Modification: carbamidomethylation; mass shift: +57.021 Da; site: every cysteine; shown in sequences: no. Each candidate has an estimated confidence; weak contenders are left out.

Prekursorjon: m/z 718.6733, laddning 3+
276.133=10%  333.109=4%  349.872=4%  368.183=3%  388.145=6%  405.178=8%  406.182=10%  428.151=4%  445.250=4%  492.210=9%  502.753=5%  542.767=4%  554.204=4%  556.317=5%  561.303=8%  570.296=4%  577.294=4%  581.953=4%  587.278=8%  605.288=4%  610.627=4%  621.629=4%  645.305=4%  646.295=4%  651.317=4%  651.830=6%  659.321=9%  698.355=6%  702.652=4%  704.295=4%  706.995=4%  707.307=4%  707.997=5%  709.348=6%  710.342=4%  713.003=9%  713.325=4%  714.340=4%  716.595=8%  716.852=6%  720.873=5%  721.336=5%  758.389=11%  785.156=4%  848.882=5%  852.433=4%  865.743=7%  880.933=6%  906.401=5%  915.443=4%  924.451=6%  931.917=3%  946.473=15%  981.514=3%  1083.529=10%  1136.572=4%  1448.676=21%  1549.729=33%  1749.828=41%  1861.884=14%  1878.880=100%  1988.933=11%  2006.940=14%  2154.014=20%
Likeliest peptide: FQESITMAYHTFHGVETR [0.99]
Modifications: none
Elemental formula: C96H140N26O29S
Calculated mass: 2153.0000 Da
Precursor error: -0.9 ppm
Explained intensity: 64%
Precursor neutral mass: 2152.998 Da
Annotation: 276.133 -> b2; 388.145 -> b3-NH3; 405.178 -> b3; 492.210 -> b4; 561.303 -> y5; 577.294 -> a5; 587.278 -> b5-H2O; 605.288 -> b5; 646.295 -> b11-H2O^2+; 659.321 -> y11^2+; 698.355 -> y6; 713.003 -> p-NH3^3+; 946.473 -> y8; 1083.529 -> y9; 1448.676 -> y12; 1549.729 -> y13; 1749.828 -> b15; 1861.884 -> y16-NH3; 1878.880 -> b16; 1988.933 -> y17-H2O; 2006.940 -> y17; 2154.014 -> p

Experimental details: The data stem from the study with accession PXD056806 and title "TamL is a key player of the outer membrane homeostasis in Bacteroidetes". Sample: Flavobacterium johnsoniae. Protein digestion was performed with trypsin. Instrument: timsTOF Pro.